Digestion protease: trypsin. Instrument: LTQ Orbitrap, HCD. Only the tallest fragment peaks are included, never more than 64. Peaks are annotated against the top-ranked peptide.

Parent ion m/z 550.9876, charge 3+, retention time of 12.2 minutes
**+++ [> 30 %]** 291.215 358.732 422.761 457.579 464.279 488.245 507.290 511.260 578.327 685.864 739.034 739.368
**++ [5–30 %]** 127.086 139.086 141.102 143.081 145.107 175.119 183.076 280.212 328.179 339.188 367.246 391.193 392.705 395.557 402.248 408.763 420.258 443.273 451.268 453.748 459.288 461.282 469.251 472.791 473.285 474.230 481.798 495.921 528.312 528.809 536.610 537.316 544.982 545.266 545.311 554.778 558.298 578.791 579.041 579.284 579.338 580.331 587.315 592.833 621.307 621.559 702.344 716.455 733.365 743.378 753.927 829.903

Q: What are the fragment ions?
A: 291.215 is y1; 420.258 is y2; 507.290 is y3; 578.327 is y4; 716.455 is b4; 358.732 is b4^2+; 422.761 is b5^2+; 473.285 is b6^2+; 537.316 is b7^2+; 402.248 is y2-H2O; 464.279 is b6-H2O^2+; 528.312 is b7-H2O^2+; 544.982 is precursor-H2O^3+; 545.311 is precursor-NH3^3+

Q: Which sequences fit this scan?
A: (+144.10)-GK(+144.10)IEQTQASEK(+144.10) - confident

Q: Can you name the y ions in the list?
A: y1, y2, y3 and y4.

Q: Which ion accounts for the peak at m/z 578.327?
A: m/z: 578.327 | Ion: y4 | Description: the last 4 residues (ASEK), charge 1+

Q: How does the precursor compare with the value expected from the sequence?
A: Calculation gives m/z 550.9844, hence an error of +5.8 ppm.